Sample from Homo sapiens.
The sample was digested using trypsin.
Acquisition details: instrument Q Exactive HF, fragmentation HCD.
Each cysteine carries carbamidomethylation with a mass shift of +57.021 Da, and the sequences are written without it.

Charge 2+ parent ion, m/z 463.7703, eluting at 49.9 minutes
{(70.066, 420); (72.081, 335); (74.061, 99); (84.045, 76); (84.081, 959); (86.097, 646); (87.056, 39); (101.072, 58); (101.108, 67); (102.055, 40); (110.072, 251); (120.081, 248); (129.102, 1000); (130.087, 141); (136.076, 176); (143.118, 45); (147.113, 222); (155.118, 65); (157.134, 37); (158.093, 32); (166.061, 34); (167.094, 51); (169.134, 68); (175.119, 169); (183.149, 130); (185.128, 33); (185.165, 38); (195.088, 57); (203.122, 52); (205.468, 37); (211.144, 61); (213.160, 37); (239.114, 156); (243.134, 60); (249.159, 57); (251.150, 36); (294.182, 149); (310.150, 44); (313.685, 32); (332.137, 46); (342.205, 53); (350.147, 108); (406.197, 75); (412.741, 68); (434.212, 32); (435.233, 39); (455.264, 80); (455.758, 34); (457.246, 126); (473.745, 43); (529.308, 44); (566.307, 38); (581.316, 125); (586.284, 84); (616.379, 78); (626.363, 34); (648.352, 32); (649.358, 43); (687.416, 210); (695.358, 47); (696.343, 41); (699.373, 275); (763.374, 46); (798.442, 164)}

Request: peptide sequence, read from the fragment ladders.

Precursor neutral mass is 925.526 Da (m/z 463.7703, charge state 2+).

y ions read from the C-terminal end; the starting point is water plus a proton (19.018):
y1 147.113: +128.095 = K
y2 294.182: +147.069 = F
y3 457.246: +163.064 = Y
y4 586.284: +129.038 = E
y5 699.373: +113.089 = L/I
y6 798.442: +99.069 = V
From the last y ion to the whole peptide (MH+): 128.09 = K

So the match is KVIEYFK, and its mass works out to 925.527 Da. Note that the steps do not separate L from I.

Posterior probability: 0.99
Explained peaks:
ion	m/z
imm(V)	72.081
imm(E-18)	84.045
imm(K-17)	84.081
imm(L/I)	86.097
a1	101.108
imm(E)	102.055
imm(F)	120.081
y1-18	129.102
y1-17	130.087
imm(Y)	136.076
y1	147.113
b2-17	211.144
y2	294.182
internal VIE	342.205
internal IEY	406.197
y3	457.246
y4	586.284
y5	699.373
y6	798.442